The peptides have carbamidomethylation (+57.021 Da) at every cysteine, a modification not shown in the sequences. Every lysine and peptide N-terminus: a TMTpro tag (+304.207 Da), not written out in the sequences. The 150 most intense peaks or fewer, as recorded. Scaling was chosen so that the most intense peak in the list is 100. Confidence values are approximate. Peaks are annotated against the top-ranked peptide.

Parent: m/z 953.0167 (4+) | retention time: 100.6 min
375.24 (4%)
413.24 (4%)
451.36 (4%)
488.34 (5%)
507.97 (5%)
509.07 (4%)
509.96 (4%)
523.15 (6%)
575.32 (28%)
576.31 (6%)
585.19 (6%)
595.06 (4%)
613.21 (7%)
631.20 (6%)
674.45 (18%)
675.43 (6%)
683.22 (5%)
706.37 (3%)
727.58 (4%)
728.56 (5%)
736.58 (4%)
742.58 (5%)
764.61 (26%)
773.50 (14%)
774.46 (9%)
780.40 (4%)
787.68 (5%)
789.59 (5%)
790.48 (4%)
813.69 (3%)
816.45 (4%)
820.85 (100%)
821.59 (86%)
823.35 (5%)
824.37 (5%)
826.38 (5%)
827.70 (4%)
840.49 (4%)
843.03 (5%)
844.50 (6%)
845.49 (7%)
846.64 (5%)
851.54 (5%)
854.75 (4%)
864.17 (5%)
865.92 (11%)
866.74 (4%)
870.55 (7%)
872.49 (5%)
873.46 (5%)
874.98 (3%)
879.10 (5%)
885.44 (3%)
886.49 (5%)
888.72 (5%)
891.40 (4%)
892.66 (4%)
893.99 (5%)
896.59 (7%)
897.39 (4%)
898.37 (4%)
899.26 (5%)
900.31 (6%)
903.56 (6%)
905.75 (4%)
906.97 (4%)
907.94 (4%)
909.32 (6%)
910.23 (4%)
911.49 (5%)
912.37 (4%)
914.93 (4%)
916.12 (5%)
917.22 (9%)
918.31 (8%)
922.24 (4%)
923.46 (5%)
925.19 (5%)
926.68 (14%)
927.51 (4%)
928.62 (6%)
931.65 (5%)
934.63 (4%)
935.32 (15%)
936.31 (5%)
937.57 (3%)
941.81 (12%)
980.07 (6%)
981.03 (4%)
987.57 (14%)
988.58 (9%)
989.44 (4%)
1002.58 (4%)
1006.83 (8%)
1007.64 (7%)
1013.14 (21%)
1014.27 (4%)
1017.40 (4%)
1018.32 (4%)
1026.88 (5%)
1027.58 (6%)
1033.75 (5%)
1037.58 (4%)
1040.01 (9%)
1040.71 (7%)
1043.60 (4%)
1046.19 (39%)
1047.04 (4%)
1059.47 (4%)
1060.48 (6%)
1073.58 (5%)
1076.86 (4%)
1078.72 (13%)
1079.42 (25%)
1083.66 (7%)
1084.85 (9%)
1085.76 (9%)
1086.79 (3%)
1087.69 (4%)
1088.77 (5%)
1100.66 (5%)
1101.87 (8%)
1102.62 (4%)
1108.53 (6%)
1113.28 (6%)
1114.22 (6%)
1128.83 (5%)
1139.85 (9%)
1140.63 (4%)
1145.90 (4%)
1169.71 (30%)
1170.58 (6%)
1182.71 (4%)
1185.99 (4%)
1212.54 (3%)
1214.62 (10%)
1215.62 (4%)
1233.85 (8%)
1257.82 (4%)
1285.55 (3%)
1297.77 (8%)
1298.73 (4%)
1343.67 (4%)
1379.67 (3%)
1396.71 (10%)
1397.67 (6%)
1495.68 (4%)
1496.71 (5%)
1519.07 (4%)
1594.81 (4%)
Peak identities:
- 375.24: y3
- 488.34: y4
- 575.32: y5
- 674.45: y6
- 773.50: y7
- 872.49: y8
- 987.57: y9
- 1100.66: y10
- 1214.62: y11
- 1343.67: y12
- 821.59: y15^2
- 764.61: b8^2
- 1084.85: b14^2
- 1169.71: b16^2
- 576.31: y5 13C
- 675.43: y6 13C
- 988.58: y9 13C
- 1215.62: y11 13C
Match: YNKPSETVIPESVDGLQENLDVVVSLAER (prob. 99%)
Modified residues: only the fixed ones
Formula: C155[13C]14H276N38[15N]4O56
Explained intensity: 25%
Protein match: Cell division cycle protein 16 homolog (CDC16, Q13042)
Protein positions: 212-240
Observed mass: 3808.038 Da
Order taken from the database: Y1-V8, I9-D14, G15-L16, A27-R29

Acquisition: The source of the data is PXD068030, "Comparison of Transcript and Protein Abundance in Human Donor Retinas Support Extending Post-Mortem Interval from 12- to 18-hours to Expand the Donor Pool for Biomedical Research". The sample under study is from Homo sapiens. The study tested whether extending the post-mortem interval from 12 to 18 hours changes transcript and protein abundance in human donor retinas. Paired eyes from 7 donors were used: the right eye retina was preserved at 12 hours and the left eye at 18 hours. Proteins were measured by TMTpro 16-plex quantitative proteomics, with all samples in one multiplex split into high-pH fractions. Sample details: material: retina (macular punch inferior to fovea); mixed in multiplex: post-mortem interval 12 h and 18 h, 7 donors; fraction: high pH fraction 26% acetonitrile. Proteins were cut into peptides with trypsin. Data were collected with CID fragmentation on Orbitrap Eclipse. Fragments were measured at unit resolution, so match them within 0.5 m/z.